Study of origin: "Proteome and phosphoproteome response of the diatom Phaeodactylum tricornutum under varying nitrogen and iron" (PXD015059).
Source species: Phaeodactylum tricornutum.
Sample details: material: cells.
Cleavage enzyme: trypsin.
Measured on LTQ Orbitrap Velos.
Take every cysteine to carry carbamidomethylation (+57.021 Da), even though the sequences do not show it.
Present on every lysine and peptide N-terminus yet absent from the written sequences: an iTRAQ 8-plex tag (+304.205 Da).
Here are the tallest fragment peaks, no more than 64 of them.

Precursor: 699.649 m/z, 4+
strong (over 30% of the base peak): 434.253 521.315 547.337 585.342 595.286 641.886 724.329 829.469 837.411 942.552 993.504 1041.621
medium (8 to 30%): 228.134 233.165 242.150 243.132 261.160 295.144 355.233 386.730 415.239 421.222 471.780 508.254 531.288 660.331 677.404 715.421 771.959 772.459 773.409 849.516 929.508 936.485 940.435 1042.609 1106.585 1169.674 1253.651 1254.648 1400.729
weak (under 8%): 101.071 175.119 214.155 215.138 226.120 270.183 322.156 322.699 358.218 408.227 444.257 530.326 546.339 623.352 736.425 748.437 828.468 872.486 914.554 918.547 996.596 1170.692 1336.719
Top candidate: EIPAGGLVQLLFFIGVLESSVM(+15.99)R
Conf.: 0.99
Molecular formula: C122[13C]7H211N30[15N]O35S | Calculated mass: 2794.5610 Da | Intensity explained: 79% | Bonds covered: 20 of 22 | Observed mass: 2794.567 Da | Order not shown by the fragments: P3-A4
Assignments: y1 175.119, y2 322.156, y3 421.222, y4 508.254, y5 595.286, y6 724.329, y7 837.411, y8 936.485, y9 993.504, y10 1106.585, y11 1253.651, y12 1400.729, b1 434.253, b2 547.337, b4 715.421, b5 772.459, b6 829.469, b7 942.552, b8 1041.621, b9 1169.674, y4-CH4SO 444.257, y5-CH4SO 531.288, y6-CH4SO 660.331, y7-CH4SO 773.409, y8-CH4SO 872.486, y9-CH4SO 929.508, y12-CH4SO 1336.719, a7 914.554, QL-CO internal 214.155, LE-CO internal 215.138, PAG internal 226.120, VQ internal 228.134, LF-CO internal 233.165, QL internal 242.150, LE internal 243.132, LF internal 261.160, GLV internal 270.183, FF internal 295.144, QLL internal 355.233, LFF internal 408.227, LLFF internal 521.315, Q immonium 101.071, y11 isotope 1254.648